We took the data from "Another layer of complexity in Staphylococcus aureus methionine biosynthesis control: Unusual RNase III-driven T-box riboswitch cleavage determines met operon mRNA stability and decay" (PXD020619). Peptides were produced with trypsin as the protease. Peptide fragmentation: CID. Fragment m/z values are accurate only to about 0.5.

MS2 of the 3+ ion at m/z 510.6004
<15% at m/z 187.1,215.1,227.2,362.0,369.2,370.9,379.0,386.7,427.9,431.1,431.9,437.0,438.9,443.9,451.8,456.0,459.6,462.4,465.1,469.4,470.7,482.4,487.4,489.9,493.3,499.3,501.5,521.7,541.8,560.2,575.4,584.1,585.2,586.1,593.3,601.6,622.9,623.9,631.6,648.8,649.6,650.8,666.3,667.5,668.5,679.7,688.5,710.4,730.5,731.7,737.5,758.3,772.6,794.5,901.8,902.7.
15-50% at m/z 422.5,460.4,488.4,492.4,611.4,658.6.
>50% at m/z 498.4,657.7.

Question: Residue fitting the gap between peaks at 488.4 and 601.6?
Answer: The gap amounts to 113.2; the matching residue is leucine or isoleucine (L/I) at residue mass 113.1.

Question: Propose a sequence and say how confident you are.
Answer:
1. EHASSVFNGIGYIK[Label:13C(6)15N(2)] - high, 99%

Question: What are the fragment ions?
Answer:
y3	431.1
y4	488.4
y5	601.6
y7	772.6
y8^2+	460.4
b6	611.4
b7	758.3
b9^2+	465.1
b13^2+	688.5
b6-18	593.3

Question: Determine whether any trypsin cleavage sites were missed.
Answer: No, none.